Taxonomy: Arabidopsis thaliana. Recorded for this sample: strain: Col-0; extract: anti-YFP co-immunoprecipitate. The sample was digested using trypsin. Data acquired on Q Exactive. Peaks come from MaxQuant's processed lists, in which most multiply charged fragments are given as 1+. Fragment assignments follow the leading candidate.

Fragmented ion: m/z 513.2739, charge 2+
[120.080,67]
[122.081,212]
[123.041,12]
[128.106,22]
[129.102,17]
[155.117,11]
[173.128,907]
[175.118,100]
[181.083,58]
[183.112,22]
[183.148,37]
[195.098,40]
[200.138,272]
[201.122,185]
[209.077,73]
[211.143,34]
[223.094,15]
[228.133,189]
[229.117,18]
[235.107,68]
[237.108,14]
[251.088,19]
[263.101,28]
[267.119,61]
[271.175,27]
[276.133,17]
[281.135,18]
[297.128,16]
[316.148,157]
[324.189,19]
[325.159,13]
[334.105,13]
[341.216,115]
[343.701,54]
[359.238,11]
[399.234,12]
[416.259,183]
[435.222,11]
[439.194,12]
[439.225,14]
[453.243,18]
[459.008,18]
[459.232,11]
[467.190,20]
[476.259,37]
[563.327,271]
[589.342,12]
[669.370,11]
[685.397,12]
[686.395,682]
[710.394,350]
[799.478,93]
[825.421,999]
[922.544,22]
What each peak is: immonium F = 120.080; a(2) = 173.128; y(1) = 175.118; b(2)-H2O = 183.112; b(2) = 201.122; internal ID = 229.117; internal DF-CO = 235.107; internal DF = 263.101; y(2)-NH3 = 271.175; internal FGA = 276.133; b(3) = 316.148; y(3) = 359.238; y(4)-NH3 = 399.234; y(4) = 416.259; internal DFFG = 467.190; y(5) = 563.327; y(6) = 710.394; y(7) = 825.421
Call: SIDFFGALR (prob. 99%)
Monoisotopic mass: 1024.5342 Da
Cleavages seen: 6 of 8
Neutral mass: 1024.533 Da
Residues whose order the peaks leave open: S1-I2, A7-L8